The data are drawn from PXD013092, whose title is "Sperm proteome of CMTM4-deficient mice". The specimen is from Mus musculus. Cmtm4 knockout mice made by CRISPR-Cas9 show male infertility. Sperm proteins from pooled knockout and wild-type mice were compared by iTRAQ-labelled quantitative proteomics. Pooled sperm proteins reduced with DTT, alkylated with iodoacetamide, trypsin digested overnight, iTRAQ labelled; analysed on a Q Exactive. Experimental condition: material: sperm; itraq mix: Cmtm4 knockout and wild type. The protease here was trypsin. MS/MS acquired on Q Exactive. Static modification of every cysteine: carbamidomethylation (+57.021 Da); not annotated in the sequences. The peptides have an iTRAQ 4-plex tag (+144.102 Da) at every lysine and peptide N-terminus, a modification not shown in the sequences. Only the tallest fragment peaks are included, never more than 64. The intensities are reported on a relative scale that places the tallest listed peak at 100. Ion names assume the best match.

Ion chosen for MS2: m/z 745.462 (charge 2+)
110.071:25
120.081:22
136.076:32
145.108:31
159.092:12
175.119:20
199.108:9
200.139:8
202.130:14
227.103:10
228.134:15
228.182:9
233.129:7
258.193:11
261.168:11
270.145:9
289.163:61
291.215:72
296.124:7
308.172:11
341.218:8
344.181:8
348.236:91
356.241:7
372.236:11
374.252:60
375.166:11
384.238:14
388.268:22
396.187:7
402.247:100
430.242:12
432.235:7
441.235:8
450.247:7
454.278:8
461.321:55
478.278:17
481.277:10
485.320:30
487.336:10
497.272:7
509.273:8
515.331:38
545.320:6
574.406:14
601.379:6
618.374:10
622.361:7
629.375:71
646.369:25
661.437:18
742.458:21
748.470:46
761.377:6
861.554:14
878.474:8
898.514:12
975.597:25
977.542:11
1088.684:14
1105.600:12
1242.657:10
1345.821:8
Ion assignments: 402.247: b_3, 348.236: y_2, 291.215: y_1, 629.375: b_5, 289.163: b_2, 374.252: a_3, 461.321: y_3, 748.470: y_6, 515.331: b_4, 145.108: cleaved tag, 975.597: y_8, 742.458: b_6, 661.437: y_5, 228.134: int. IN, 202.130: b_1, 574.406: y_4, 384.238: b_3-H2O, 1088.684: y_9, 861.554: y_7, 898.514: b_8-H2O, 261.168: a_2, 487.336: a_4, 200.139: int. IN-CO, 341.218: int. IIN, 601.379: a_5
Ranking: {"GSIINISSIIGK": 0.99}
Modified residues: only the fixed ones; Chemical formula: C61[13C]6H120N16[15N]2O19; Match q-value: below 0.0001; Taxon: Mus musculus; Neutral mass: 1488.909 Da; Order taken from the database: none